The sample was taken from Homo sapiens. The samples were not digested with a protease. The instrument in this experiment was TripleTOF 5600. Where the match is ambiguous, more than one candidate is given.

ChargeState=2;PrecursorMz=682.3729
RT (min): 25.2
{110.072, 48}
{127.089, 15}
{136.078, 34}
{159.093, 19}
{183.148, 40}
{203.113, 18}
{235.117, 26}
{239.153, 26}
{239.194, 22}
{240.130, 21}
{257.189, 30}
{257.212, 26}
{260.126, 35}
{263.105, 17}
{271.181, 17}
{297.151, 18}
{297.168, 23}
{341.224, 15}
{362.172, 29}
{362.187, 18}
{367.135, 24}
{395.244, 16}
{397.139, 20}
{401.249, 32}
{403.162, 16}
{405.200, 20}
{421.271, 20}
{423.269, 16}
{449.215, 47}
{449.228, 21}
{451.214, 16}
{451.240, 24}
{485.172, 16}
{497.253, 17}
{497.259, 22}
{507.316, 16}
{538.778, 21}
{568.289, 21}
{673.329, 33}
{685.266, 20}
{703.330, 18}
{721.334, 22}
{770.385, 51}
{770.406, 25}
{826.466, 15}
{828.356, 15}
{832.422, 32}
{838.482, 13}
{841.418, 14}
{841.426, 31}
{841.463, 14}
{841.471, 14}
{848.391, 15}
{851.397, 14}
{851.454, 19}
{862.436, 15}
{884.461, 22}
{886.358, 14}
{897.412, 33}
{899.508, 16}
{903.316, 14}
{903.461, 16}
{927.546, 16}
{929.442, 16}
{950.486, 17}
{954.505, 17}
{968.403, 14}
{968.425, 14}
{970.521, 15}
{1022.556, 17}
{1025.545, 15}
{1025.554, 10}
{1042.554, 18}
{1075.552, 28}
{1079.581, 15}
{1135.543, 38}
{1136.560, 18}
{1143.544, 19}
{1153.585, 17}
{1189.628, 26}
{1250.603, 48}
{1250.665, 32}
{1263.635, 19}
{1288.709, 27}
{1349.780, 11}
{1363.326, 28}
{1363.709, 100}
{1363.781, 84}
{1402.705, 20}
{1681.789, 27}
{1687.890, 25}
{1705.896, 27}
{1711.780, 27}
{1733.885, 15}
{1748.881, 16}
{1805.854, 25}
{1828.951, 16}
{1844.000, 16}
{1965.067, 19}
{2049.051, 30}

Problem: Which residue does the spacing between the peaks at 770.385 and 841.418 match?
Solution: The gap equals 71.033 and corresponds to alanine (A), which has a residue mass of 71.037.

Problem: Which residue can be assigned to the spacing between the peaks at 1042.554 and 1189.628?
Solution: Between the peaks lies a gap of 147.074, matching phenylalanine (F), for which the residue mass is 147.068.

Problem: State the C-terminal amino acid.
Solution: Residue: glycine (G).

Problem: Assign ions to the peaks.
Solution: 770.385: y7; 110.072: imm. H; 183.148: a2; 673.329: y6; 1250.665: y12; 1288.709: b12; 1189.628: b11; 568.289: y11-H2O²⁺; 1136.560: y11-NH3; 1042.554: b10; 1153.585: y11; 954.505: y9; 927.546: b9; 1025.545: y10; 841.418: y8

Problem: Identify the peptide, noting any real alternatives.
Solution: {"LPQALAPHVDFVG": "confident, 99%"}